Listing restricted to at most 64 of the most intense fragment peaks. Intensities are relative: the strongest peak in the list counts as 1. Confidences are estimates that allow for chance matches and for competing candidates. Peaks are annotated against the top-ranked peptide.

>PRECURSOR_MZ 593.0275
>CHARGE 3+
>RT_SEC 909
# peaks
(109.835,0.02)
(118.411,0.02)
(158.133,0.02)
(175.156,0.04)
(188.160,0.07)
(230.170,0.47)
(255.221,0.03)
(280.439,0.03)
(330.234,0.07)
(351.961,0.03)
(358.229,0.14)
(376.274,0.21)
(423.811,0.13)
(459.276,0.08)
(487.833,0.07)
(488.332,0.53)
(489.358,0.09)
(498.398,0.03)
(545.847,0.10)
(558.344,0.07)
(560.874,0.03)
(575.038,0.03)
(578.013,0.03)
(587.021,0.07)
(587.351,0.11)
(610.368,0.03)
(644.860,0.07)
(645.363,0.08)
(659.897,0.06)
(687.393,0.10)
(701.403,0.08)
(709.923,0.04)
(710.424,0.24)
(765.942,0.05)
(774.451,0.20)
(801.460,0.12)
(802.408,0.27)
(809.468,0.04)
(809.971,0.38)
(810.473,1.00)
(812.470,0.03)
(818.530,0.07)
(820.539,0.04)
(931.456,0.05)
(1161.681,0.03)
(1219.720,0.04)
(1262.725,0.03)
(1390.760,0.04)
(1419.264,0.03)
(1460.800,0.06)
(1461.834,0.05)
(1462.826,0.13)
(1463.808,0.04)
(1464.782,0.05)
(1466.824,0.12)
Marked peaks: 376.274 [y1 +K[TMT6plex]], 489.358 [y2 +L], 423.811 [y3++ +K[TMT6plex]], 488.332 [y4++ +E], 545.847 [y5++ +D], 1219.720 [y6 +E], 610.368 [y6++], 659.897 [y7++ +V], 710.424 [y8++ +T], 358.229 [b1 +[TMT6plex]-Q], 459.276 [b2 +T], 558.344 [b3 +V], 687.393 [b4 +E], 802.408 [b5 +D], 931.456 [b6 +E], 644.860 [b7++ +K[TMT6plex]], 701.403 [b8++ +L], 330.234 [a1], 587.021 [parent-H2O+++], 587.351 [parent-NH3+++], 230.170 [cleaved tag], 645.363 [b7++ M+1]
Top hit: [TMT6plex]-QTVEDEK[TMT6plex]LK[TMT6plex], 0.99
Mods: a TMT 6/10/11-plex tag on the N-terminus, a TMT 6/10/11-plex tag on K7 and a TMT 6/10/11-plex tag on K9; Matched intensity: 51%; Cleavages seen: 8 of 8; Precursor neutral mass: 1776.061 Da

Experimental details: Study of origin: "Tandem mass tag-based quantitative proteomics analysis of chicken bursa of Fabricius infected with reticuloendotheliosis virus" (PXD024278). In terms of species, the sample is from Gallus gallus. The study examines how reticuloendotheliosis virus infection changes the proteome of the chicken bursa of Fabricius over time. Uninfected control chickens were compared with chickens 7, 14, 21 and 28 days after intraperitoneal infection, three chickens per group, using TMT labelling with all groups pooled in each multiplexed set. Sample details: strain: specific-pathogen-free chicken; material: bursa of Fabricius; fraction: 5. Proteolytic enzyme: trypsin. Mass spectrometer: Q Exactive Plus. Fragmentation method: HCD.